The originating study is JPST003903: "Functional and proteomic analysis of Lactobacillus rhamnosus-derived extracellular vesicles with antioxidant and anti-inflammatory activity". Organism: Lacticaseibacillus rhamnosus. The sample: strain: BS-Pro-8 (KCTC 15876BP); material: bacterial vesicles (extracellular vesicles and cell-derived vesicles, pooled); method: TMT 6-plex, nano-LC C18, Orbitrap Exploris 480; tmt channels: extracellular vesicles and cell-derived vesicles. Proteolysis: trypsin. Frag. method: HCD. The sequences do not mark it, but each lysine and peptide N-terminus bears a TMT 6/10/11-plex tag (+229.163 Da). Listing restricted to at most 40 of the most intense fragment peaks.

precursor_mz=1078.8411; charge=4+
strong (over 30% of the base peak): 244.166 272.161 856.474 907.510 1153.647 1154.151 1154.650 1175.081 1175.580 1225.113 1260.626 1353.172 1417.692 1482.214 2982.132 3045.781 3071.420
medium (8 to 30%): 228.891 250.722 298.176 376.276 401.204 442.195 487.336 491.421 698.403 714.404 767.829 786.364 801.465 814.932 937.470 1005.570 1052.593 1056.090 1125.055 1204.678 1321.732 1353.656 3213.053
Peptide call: ASPAAASAPVTPAPENTAATPVTPVPDKPQADEGTAVK - very likely, 90%
Mods: only the fixed ones
Chemical formula: C181[13C]12H314N45[15N]3O62
Backbone bonds with an ion: 12 of 37
Source protein: Biotin carboxyl carrier protein of acetyl-CoA carboxylase (accB, A0AB74IAP1)
Protein positions: 35-72
Protein's organism: Lacticaseibacillus rhamnosus
Measured neutral mass: 4311.335 Da
Residues whose order the peaks leave open: A1-A6, S7-A8, P9-V10, P12-A13, P14-A19, P21-V22, P24-V25, P26-D27, K28-V37
Ion assignments:
- 1154.650: y18(2+) M+1
- 1154.151: y18(2+)
- 856.474: b8
- 1153.647: b11
- 272.161: internal TAV
- 907.510: y13(2+)
- 1005.570: y15(2+)
- 801.465: y11(2+)
- 1321.732: b13
- 1056.090: y16(2+)
- 1204.678: y19(2+)
- 1052.593: b10
- 298.176: internal PVT
- 376.276: y1
- 442.195: internal PENT
- 698.403: b6